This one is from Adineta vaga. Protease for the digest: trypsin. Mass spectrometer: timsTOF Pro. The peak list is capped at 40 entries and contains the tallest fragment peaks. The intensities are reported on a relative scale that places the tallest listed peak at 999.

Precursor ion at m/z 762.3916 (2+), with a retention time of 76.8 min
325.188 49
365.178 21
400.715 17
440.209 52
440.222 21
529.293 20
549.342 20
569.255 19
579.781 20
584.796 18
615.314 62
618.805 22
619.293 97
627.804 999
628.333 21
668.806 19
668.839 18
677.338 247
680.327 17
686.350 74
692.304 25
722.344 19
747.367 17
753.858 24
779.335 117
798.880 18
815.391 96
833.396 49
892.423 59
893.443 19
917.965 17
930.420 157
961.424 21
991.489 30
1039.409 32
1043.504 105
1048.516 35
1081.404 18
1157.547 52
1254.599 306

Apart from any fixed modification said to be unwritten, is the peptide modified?
The answer is no.

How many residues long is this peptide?
14 residues.

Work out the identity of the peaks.
615.314 = y5, 686.350 = y6, 815.391 = y7, 930.420 = y8, 1043.504 = y9, 1157.547 = y10, 1254.599 = y11, 627.804 = y11++, 677.338 = y12++, 618.805 = y11-H2O++, 619.293 = y11-NH3++, 325.188 = PNL internal, 569.255 = PNLDE internal

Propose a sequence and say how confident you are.
  VAVPNLDEASSFFK [0.99]

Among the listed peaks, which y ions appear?
y5, y6, y7, y8, y9, y10, y11 and y12.

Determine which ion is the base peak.
That peak, m/z 627.804, is y11++: the last 11 residues (PNLDEASSFFK), charge 2+.

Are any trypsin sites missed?
No site was missed.